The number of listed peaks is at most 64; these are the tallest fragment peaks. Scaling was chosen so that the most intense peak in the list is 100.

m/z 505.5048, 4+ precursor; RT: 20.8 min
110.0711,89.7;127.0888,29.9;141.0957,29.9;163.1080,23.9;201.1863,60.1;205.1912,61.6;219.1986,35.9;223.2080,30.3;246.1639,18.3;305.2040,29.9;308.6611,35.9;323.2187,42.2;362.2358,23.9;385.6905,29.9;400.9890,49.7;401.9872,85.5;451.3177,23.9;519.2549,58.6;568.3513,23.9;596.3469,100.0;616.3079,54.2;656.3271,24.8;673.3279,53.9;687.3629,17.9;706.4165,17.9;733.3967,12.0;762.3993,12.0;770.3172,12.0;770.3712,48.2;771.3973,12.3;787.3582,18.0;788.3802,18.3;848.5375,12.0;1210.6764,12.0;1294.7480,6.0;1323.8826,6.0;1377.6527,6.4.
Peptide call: (itraq8)-GPHHLDNSSPGPGSEAR, 0.90
Formula: C77[13C]7H131N28[15N]O29
Theoretical neutral mass: 2017.9873 Da
Precursor mass error: +1.4 ppm
Share of listed intensity explained: 43%
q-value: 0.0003
Order not shown by the fragments: P2-H3, L5-S9, G13-R17
Fragment annotation: 110.0711: immonium H, 308.6611: y6^2, 362.2358: b1, 385.6905: y8^2, 519.2549: y5, 568.3513: a3, 596.3469: b3, 616.3079: y6, 673.3279: y7, 733.3967: b4, 770.3712: y8

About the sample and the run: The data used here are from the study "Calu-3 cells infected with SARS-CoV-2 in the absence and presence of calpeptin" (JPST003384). Organism: Homo sapiens. The study examines how the proteome of the human lung adenocarcinoma cell line Calu-3 changes on SARS-CoV-2 infection. Infection was done with and without calpeptin, a cysteine protease inhibitor that acts on the viral protease Mpro and on host cathepsin L and calpain. Each sample was fractionated, apparently by cation exchange, and the fractions were analysed by LC-MS/MS. The sample: strain: Calu-3; material: cells. For digestion, trypsin was used. Instrument | TripleTOF 5600.